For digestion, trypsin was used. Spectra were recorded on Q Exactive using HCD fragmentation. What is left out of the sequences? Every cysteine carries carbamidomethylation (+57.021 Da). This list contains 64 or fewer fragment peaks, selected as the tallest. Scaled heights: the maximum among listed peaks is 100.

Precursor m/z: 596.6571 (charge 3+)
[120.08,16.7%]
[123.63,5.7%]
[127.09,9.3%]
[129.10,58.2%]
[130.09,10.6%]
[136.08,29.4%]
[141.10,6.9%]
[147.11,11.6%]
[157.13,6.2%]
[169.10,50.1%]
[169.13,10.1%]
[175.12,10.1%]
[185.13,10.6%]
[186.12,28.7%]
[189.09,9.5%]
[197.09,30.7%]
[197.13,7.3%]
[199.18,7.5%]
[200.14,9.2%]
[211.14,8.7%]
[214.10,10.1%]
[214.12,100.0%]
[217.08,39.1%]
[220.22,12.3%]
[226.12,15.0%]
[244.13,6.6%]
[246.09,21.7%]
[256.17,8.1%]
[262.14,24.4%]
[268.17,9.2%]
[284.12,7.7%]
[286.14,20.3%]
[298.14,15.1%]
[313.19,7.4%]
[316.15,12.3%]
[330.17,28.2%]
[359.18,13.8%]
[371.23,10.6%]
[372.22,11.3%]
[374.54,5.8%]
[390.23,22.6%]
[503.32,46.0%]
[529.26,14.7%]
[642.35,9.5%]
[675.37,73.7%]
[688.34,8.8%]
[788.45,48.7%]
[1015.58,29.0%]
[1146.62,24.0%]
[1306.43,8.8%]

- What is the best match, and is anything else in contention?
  {"VNVSEIMNIIGDIKDK": 0.99}

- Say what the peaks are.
  b2	214.12
y6	675.37
y1-H2O	129.10
y7	788.45
y4	503.32
int SE	217.08
b2-NH3	197.09
y9	1015.58
a2	186.12
int SEI	330.17
y2	262.14
y10	1146.62
y3	390.23
int MN	246.09
int IGD	286.14
int VSE-H2O	298.14
b5	529.26
int IMN	359.18
int VSE	316.15
y1	147.11
y3-H2O	372.22
y1-NH3	130.09
b6	642.35
int SE-CO	189.09
b3	313.19
y2-H2O	244.13

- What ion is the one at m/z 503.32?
  The m/z 503.32 peak is y4, meaning the last 4 residues (IKDK), charge 1+.

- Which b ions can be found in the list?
  b2, b3, b5 and b6.

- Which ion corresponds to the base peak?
  The ion b2 accounts for m/z 214.12: the first 2 residues (VN), charge 1+.